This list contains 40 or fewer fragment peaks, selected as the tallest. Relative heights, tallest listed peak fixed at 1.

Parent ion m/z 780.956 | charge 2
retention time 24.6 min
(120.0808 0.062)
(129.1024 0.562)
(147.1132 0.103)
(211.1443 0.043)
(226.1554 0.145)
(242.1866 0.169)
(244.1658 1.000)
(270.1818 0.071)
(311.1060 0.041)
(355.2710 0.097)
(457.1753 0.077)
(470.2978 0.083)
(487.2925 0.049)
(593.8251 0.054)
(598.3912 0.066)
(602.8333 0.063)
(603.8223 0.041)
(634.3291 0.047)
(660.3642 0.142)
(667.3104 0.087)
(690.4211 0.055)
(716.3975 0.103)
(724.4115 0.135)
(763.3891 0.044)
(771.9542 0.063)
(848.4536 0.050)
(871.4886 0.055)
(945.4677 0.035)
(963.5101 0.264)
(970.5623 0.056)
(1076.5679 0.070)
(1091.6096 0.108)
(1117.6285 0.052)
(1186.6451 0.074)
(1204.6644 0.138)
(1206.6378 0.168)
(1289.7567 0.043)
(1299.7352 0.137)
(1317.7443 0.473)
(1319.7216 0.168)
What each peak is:
- y1 +K, 147.1132
- y2 +P, 244.1658
- y6, 690.4211
- y9 +GTD, 963.5101
- y10 +K, 1091.6096
- y11 +D, 1206.6378
- y11^2, 603.8223
- y12 +I, 1319.7216
- y12^2, 660.3642
- y13^2 +K, 724.4115
- b2 +IK, 242.1866
- b3 +I, 355.2710
- b4 +D, 470.2978
- b5 +K, 598.3912
- b8 +GTD, 871.4886
- b9 +V, 970.5623
- b10 +F, 1117.6285
- b11 +S, 1204.6644
- b11^2, 602.8333
- b12 +I, 1317.7443
- y1-H2O, 129.1024
- y2-H2O, 226.1554
- b11-H2O, 1186.6451
- b11-H2O^2, 593.8251
- b12-H2O, 1299.7352
- prec-H2O^2, 771.9542
- internal IP, 211.1443
- imm F, 120.0808
Call: IKIDKGTDVFSIPK (near certain)
Modified residues: none
Elemental formula: C72H121N17O21
Theoretical neutral mass: 1559.8923 Da
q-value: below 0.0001
Source protein: Putative transcriptional regulatory protein MMP0086 (MMP0086, Q6M132)
Protein positions: 66-79
Order not fixed by the main ion series: G6-D8

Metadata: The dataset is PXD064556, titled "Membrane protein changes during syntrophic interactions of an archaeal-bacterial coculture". The study's record names Nitratidesulfovibrio vulgaris str. Hildenborough and Methanococcus maripaludis S2. Sample details: treatment: monoculture; material: whole cells; medium: CCMA medium, anaerobic, 37 °C; time: stationary phase. The digest was prepared with trypsin. Spectra were recorded on Orbitrap Exploris 480 using HCD fragmentation.